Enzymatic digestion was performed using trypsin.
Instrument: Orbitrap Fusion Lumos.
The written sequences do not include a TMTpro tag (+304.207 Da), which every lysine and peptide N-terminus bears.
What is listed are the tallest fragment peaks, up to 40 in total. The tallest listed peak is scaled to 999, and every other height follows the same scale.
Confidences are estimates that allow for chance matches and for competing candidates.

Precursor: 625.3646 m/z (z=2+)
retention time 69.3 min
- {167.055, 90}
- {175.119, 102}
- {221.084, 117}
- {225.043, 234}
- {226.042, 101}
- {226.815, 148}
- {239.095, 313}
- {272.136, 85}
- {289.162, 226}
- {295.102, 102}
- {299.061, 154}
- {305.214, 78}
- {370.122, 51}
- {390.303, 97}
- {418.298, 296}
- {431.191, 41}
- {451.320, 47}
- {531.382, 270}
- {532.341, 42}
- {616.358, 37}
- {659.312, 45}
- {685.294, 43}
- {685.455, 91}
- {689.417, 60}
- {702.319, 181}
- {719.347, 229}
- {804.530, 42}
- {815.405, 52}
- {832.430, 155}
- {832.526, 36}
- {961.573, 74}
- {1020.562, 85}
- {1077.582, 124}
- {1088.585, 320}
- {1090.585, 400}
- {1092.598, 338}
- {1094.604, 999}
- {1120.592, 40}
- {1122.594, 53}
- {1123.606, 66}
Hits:
  ILPGFENR (very high, 99%)
Modifications: only the fixed ones
Elemental formula: C51[13C]7H93N13[15N]2O15
Monoisotopic mass: 1248.7151 Da
Error: -0.4 ppm
Intensity explained: 34%
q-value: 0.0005
Order not fixed by the main ion series: P3-G4
Fragment annotation: {"418.298": "b1", "531.382": "b2", "719.347": "y6", "289.162": "y2", "702.319": "y6-NH3", "832.430": "y7", "175.119": "y1", "390.303": "a1", "685.455": "b4", "272.136": "y2-NH3", "305.214": "intact tag", "961.573": "b6", "815.405": "y7-NH3", "804.530": "a5", "431.191": "int. PGFE", "616.358": "p-H2O^2", "832.526": "b5"}